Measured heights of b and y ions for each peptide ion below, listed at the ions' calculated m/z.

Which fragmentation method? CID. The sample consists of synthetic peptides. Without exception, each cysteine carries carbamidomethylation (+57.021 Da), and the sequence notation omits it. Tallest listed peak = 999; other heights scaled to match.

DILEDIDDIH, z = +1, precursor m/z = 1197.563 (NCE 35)
342.20 27 b3
384.19 55 y3
471.24 147 b4
499.21 120 y4
586.27 308 b5
612.30 224 y5
699.36 490 b6
727.33 180 y6
814.38 321 b7
856.37 89 y7
929.41 999 b8
969.45 193 y8
1042.49 627 b9
1082.54 356 y9

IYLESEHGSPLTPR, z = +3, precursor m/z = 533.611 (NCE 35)
175.12 5 y1
187.11 1 y3(2+)
272.17 24 y2
277.15 501 b2
292.18 126 y5(2+)
335.70 6 y6(2+)
373.22 53 y3
390.24 83 b3
432.74 52 y8(2+)
436.71 15 b7(2+)
465.22 8 b8(2+)
486.30 52 y4
497.26 35 y9(2+)
508.74 102 b9(2+)
519.28 36 b4
540.78 69 y10(2+)
557.26 19 b10(2+)
583.36 212 y5
605.30 405 y11(2+)
606.31 331 b5
613.81 25 b11(2+)
664.33 33 b12(2+)
670.39 18 y6
712.86 2 b13(2+)
727.41 43 y7
735.36 13 b6
743.37 999 y13(2+)
864.47 10 y8
872.41 4 b7
929.44 1 b8
993.51 1 y9
1016.47 66 b9
1080.54 1 y10
1113.52 1 b10

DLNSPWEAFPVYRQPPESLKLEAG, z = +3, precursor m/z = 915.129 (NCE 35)
276.12 1 y3
343.16 17 b3
359.21 1 y7(2+)
389.20 4 y4
430.19 75 b4
472.26 3 y9(2+)
517.30 11 y5
520.78 58 y10(2+)
527.25 9 b5
584.81 2 y11(2+)
630.38 3 y6
662.86 45 y12(2+)
713.33 16 b6
717.41 11 y7
744.40 67 y13(2+)
788.38 10 b13(2+)
793.93 9 y14(2+)
842.37 534 b7
842.46 534 y15(2+)
846.46 3 y8
852.41 60 b14(2+)
900.94 16 b15(2+)
943.51 29 y9
949.47 1 b16(2+)
951.51 160 y17(2+)
1013.99 13 b17(2+)
1016.03 108 y18(2+)
1040.56 104 y10
1057.50 4 b18(2+)
1060.47 74 b9
1109.07 105 y19(2+)
1157.53 999 b10
1157.60 999 y20(2+)
1168.62 11 y11
1178.09 13 b20(2+)
1201.11 250 y21(2+)
1234.63 15 b21(2+)
1256.59 11 b11
1258.13 201 y22(2+)
1299.16 26 b22(2+)
1314.68 11 y23(2+)
1324.72 1 y12
1419.66 11 b12
1487.79 1 y13
1575.76 2 b13
1586.85 2 y14
1703.82 8 b14
1830.97 1 y16

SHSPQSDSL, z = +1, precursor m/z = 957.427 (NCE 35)
312.13 23 b3
409.18 5 b4
537.24 46 b5
549.25 16 y5
624.27 23 b6
646.30 999 y6
733.34 574 y7
739.30 190 b7
826.33 113 b8
870.40 14 y8

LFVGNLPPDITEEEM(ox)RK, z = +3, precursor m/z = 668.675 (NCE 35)
261.16 120 b2
290.15 1 y4(2+)
303.21 1 y2
360.23 40 b3
417.25 14 b4
419.19 5 y6(2+)
450.25 4 y3
469.72 1 y7(2+)
526.26 12 y8(2+)
531.29 26 b5
579.29 3 y4
583.77 18 y9(2+)
632.30 20 y10(2+)
644.38 87 b6
680.82 819 y11(2+)
708.33 5 y5
737.37 144 y12(2+)
794.39 169 y13(2+)
822.90 729 y14(2+)
838.48 3 b8
872.43 999 y15(2+)
929.46 5 b16(2+)
938.42 5 y7
945.97 14 y16(2+)
953.51 3 b9
1051.51 8 y8
1066.59 1 b10
1166.54 1 y9
1167.64 1 b11
1263.59 1 y10
1296.68 1 b12
1360.64 3 y11
1554.77 1 b14

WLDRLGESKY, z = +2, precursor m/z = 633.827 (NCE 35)
182.08 33 y1
292.14 17 y5(2+)
300.17 87 b2
310.18 98 y2
371.21 30 b6(2+)
397.21 289 y3
415.20 65 b3
426.73 53 y7(2+)
435.73 24 b7(2+)
479.24 20 b8(2+)
484.25 77 y8(2+)
526.25 204 y4
540.79 96 y9(2+)
543.29 962 b9(2+)
571.30 166 b4
583.27 94 y5
684.38 140 b5
696.36 41 y6
741.40 128 b6
852.46 185 y7
870.45 999 b7
957.48 500 b8
967.48 224 y8
1080.57 50 y9
1085.57 130 b9

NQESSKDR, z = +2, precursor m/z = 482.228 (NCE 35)
175.12 209 y1
243.11 338 b2
290.15 112 y2
296.66 27 y5(2+)
361.18 69 y6(2+)
372.15 165 b3
395.17 10 b7(2+)
418.24 113 y3
425.21 233 y7(2+)
459.18 165 b4
505.27 160 y4
546.22 12 b5
592.30 576 y5
674.31 22 b6
721.35 999 y6
789.34 259 b7
849.41 19 y7

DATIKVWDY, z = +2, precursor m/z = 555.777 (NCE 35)
182.08 321 y1
187.07 156 b2
288.12 227 b3
297.11 511 y2
401.20 240 b4
412.22 8 y6(2+)
462.74 441 y7(2+)
465.24 152 b8(2+)
483.19 284 y3
498.26 13 y8(2+)
529.30 75 b5
582.26 134 y4
628.37 323 b6
710.35 693 y5
814.45 715 b7
823.43 453 y6
924.48 467 y7
929.47 999 b8

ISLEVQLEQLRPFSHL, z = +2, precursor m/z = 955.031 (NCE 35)
269.16 19 y2
314.21 4 b3
356.19 38 y3
443.25 41 b4
499.28 7 y8(2+)
503.26 16 y4
542.32 19 b5
563.80 8 y9(2+)
600.31 705 y5
655.38 17 b11(2+)
670.38 78 b6
684.38 51 y11(2+)
703.90 5 b12(2+)
733.91 192 y12(2+)
756.42 573 y6
777.44 8 b13(2+)
783.46 70 b7
798.43 116 y13(2+)
854.97 205 y14(2+)
869.50 264 y7
889.48 590 b15(2+)
898.49 248 y15(2+)
912.50 90 b8
997.56 383 y8
1040.56 115 b9
1126.60 403 y9
1153.65 92 b10
1239.68 312 y10
1309.75 999 b11
1367.74 248 y11
1406.80 11 b12
1466.81 82 y12
1553.87 100 b13
1595.85 24 y13
1640.90 126 b14
1708.94 3 y14
1795.97 1 y15

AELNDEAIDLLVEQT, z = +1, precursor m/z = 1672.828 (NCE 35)
543.24 21 b5
589.32 1 y5
672.28 28 b6
702.40 30 y6
743.32 47 b7
817.43 47 y7
856.40 147 b8
930.51 36 y8
971.43 183 b9
1001.55 20 y9
1084.52 559 b10
1130.59 33 y10
1197.60 875 b11
1245.62 7 y11
1296.67 999 b12
1359.66 10 y12
1425.71 630 b13
1472.75 33 y13
1553.77 772 b14
1601.79 3 y14

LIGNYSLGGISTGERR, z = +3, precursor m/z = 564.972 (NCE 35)
166.11 1 y2(2+)
175.12 1 y1
227.18 40 b2
259.15 1 y4(2+)
284.20 3 b3
331.22 3 y2
353.19 2 y6(2+)
398.24 4 b4
409.73 1 y7(2+)
438.24 4 y8(2+)
460.26 2 y3
466.75 14 y9(2+)
517.28 2 y4
523.29 10 y10(2+)
566.81 1 y11(2+)
618.33 1 y5
648.34 38 b6
648.34 38 y12(2+)
705.36 29 y13(2+)
705.36 29 y6
733.87 999 y14(2+)
759.90 2 b15(2+)
761.42 2 b7
790.41 46 y15(2+)
818.44 1 b8
818.45 1 y7
875.46 1 b9
875.47 1 y8
932.49 1 y9
988.55 1 b10
1362.69 1 b14

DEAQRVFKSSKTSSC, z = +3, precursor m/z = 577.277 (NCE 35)
179.05 125 y1
245.08 197 b2
266.08 64 y2
291.63 4 y5(2+)
300.64 18 b5(2+)
316.11 40 b3
335.15 8 y6(2+)
350.17 20 b6(2+)
353.11 10 y3
378.66 6 y7(2+)
423.71 19 b7(2+)
442.71 109 y8(2+)
444.17 15 b4
454.16 30 y4
487.76 49 b8(2+)
516.24 65 y9(2+)
531.27 238 b9(2+)
565.78 519 y10(2+)
582.26 33 y5
600.27 116 b5
638.84 143 b11(2+)
643.83 138 y11(2+)
669.29 219 y6
689.36 32 b12(2+)
699.34 390 b6
707.86 140 y12(2+)
732.88 171 b13(2+)
743.38 999 y13(2+)
756.32 863 y7
776.39 830 b14(2+)
807.90 8 y14(2+)
846.41 510 b7
884.41 164 y8
974.51 66 b8
1031.48 48 y9
1061.54 9 b9
1130.55 5 y10
1148.57 8 b10
1276.66 1 b11

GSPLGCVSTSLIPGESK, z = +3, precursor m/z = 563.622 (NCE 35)
182.10 1 y3(2+)
234.14 14 y2
242.11 11 b3
259.13 101 y5(2+)
315.68 15 y6(2+)
355.20 125 b4
363.19 7 y3
372.22 8 y7(2+)
412.22 12 b5
420.21 14 y4
466.26 22 y9(2+)
509.77 999 y10(2+)
517.26 300 y5
572.25 51 b6
630.35 59 y6
639.32 27 y12(2+)
667.83 105 y13(2+)
671.32 56 b7
743.43 22 y7
772.90 72 y15(2+)
816.42 4 y16(2+)
830.46 8 y8
859.40 7 b9
931.51 4 y9
946.43 9 b10
1018.54 1 y10
1059.51 21 b11
1172.60 6 b12

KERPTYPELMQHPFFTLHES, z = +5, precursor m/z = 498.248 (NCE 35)
171.10 8 b4(3+)
204.79 6 b5(3+)
235.09 25 y2
243.12 24 y4(2+)
256.15 15 b4(2+)
258.14 12 b2
259.14 5 b6(3+)
291.49 8 b7(3+)
293.65 74 y5(2+)
306.68 10 b5(2+)
334.51 147 b8(3+)
367.18 48 y6(2+)
372.15 78 y3
372.18 78 y9(3+)
372.20 78 b9(3+)
388.21 125 b6(2+)
414.25 38 b3
414.87 48 y10(3+)
415.88 63 b10(3+)
436.73 385 b7(2+)
440.71 77 y7(2+)
458.55 194 y11(3+)
458.57 194 b11(3+)
485.24 383 y4
489.24 546 y8(2+)
496.24 1 y12(3+)
501.26 220 b8(2+)
504.25 32 b12(3+)
511.30 35 b4
539.26 29 y13(3+)
557.77 916 y9(2+)
557.80 916 b9(2+)
586.28 999 y5
621.80 786 y10(2+)
634.65 471 b15(3+)
659.65 16 y16(3+)
668.33 64 b16(3+)
687.32 761 y11(2+)
687.35 761 b11(2+)
692.00 21 y17(3+)
733.35 34 y6
743.86 316 y12(2+)
744.03 316 y18(3+)
751.71 7 b18(3+)
755.88 14 b12(2+)
775.41 34 b6
804.40 6 b13(2+)
808.38 4 y13(2+)
872.46 4 b7
880.42 5 y7
938.44 1 y15(2+)
951.47 1 b15(2+)
977.47 9 y8
1001.51 1 b8
1058.54 1 b17(2+)
1114.53 2 y9
1114.59 2 b9
1115.54 2 y18(2+)